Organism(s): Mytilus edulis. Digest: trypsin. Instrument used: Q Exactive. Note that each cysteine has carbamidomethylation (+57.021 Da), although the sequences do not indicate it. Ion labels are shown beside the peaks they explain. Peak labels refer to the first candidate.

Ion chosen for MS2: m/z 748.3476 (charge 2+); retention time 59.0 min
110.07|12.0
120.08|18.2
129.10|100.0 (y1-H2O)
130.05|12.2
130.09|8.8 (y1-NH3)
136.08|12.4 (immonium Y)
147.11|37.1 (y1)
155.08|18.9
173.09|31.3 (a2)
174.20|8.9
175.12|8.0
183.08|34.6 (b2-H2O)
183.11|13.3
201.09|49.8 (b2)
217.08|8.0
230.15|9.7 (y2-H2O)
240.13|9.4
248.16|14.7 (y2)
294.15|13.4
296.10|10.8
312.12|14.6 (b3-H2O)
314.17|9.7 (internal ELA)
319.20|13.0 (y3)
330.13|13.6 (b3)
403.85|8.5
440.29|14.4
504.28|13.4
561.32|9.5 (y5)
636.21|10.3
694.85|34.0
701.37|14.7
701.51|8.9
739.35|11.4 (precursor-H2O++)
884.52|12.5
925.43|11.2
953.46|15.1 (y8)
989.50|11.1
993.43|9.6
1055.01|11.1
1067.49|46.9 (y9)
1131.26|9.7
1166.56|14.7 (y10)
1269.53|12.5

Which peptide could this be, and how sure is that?
EAEVNDNYELATK
Probability correct: 99%